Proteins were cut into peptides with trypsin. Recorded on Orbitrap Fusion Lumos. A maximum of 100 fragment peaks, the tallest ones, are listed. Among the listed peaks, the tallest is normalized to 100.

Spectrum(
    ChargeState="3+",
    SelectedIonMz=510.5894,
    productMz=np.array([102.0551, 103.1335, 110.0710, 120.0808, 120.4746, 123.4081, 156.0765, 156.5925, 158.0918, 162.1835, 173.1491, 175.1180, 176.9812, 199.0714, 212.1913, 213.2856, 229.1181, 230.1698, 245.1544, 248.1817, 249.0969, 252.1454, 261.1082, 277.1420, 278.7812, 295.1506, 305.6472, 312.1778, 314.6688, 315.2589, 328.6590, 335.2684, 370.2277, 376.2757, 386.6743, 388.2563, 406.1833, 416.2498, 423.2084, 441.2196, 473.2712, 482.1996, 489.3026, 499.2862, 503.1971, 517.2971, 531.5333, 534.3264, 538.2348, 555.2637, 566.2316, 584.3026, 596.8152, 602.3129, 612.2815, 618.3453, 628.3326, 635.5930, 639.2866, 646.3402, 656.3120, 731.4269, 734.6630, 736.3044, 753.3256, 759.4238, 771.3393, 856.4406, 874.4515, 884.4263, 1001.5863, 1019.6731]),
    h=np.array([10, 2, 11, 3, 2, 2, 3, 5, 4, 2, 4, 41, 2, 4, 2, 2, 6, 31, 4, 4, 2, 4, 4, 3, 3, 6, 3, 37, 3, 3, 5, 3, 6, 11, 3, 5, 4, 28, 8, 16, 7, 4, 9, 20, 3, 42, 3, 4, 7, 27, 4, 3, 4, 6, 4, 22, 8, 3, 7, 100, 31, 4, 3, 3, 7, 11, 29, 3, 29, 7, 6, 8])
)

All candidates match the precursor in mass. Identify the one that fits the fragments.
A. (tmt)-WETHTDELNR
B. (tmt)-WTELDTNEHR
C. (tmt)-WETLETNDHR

Candidate B, (tmt)-WTELDTNEHR. Tally of matched b and y ions: 4 for A, 14 for B and 8 for C.

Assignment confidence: 0.99
Fragment annotation: 102.0551 -> Imm-E | 110.0710 -> Imm-H | 156.5925 -> y2^2+ | 158.0918 -> y1-NH3 | 175.1180 -> y1 | 229.1181 -> internal LD | 230.1698 -> tag ion | 295.1506 -> y2-NH3 | 312.1778 -> y2 | 328.6590 -> y5^2+ | 388.2563 -> a1 | 416.2498 -> b1 | 423.2084 -> y3-H2O | 441.2196 -> y3 | 482.1996 -> internal TNEH | 489.3026 -> a2 | 499.2862 -> b2-H2O | 517.2971 -> b2 | 538.2348 -> y4-NH3 | 555.2637 -> y4 | 618.3453 -> a3 | 628.3326 -> b3-H2O | 639.2866 -> y5-NH3 | 646.3402 -> b3 | 656.3120 -> y5 | 731.4269 -> a4 | 753.3256 -> y6-H2O | 759.4238 -> b4 | 771.3393 -> y6 | 856.4406 -> b5-H2O | 874.4515 -> b5 | 884.4263 -> y7